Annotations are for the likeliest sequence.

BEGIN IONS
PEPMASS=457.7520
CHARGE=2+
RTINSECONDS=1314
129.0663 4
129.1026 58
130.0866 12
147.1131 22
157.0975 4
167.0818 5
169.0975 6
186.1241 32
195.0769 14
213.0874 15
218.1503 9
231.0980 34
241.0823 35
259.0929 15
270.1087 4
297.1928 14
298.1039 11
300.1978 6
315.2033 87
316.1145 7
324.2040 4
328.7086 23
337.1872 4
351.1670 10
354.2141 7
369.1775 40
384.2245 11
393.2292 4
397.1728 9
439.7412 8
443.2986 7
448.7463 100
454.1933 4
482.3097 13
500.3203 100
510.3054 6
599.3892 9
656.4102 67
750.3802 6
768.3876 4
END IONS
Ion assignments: y1 +K 147.1131, y2 +A 218.1503, y3 +P 315.2033, y4 +K 443.2986, y5 +G 500.3203, y6 +V 599.3892, y6 2+ 300.1978, y7 +G 656.4102, y7 2+ 328.7086, y8 2+ +E 393.2292, b2 +EE 259.0929, b3 +G 316.1145, b8 768.3876, y1-H2O 129.1026, y1-NH3 130.0866, y3-H2O 297.1928, y8-H2O 2+ 384.2245, b2-H2O 241.0823, b3-H2O 298.1039, b4-H2O 397.1728, b5-H2O 454.1933, b8-H2O 750.3802, a2 231.0980, p-H2O 2+ 448.7463, internal GV 157.0975, internal PA 169.0975, internal GK 186.1241, internal GKPA 354.2141
Best match: EEGVGKPAK (confident, 99%)
Molecular formula: C39H67N11O14 | Theoretical neutral mass: 913.4869 Da | Error: +2.8 ppm | Source protein: Exocyst complex component 8 (EXOC8, Q8IYI6) | Protein's organism: Homo sapiens | Measured neutral mass: 913.489 Da

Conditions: The sample originates from Homo sapiens. Fragmentation | HCD.